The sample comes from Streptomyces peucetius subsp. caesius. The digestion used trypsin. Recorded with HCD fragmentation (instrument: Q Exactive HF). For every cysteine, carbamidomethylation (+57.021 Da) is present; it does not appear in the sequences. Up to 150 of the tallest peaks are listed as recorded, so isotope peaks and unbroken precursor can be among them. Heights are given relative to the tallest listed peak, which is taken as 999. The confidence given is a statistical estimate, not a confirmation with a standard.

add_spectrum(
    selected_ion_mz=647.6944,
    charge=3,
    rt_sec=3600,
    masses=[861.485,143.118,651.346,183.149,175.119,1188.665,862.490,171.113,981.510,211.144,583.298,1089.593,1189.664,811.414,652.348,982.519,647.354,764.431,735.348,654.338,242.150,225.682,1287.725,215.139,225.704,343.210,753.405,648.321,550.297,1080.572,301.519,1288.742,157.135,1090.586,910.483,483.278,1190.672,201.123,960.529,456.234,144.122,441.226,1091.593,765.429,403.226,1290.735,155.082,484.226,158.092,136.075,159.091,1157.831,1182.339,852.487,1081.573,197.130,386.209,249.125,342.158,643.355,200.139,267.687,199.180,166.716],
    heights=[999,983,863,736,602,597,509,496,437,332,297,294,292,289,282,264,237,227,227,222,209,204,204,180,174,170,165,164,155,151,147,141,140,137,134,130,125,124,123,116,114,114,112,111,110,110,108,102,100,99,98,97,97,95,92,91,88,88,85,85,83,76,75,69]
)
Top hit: AVAAGFHVVEVPITFVER
Posterior probability: 0.99
Modified residues: none
Formula: C91H141N23O24
Monoisotopic mass: 1940.0520 Da
Mass error: +4.8 ppm
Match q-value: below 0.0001
Marked peaks:
143.118 → a2
144.122 → a2 iso1
158.092 → y1-NH3
171.113 → b2
175.119 → y1
183.149 → int(PI-CO)
197.130 → int(VP)
211.144 → int(PI)
215.139 → int(IT)
242.150 → b3
249.125 → int(TF)
342.158 → int(GFH)
386.209 → y3-NH3
403.226 → y3
441.226 → int(GFHV)
550.297 → y4
651.346 → y5
652.348 → y5 iso1
654.338 → b7
753.405 → b8
764.431 → y6
765.429 → y6 iso1
852.487 → b9
861.485 → y7
862.490 → y7 iso1
981.510 → b10
982.519 → b10 iso1
1080.572 → b11
1081.573 → b11 iso1
1089.593 → y9
1188.665 → y10
1189.664 → y10 iso1
1190.672 → y10 iso2
1287.725 → y11
1290.735 → b13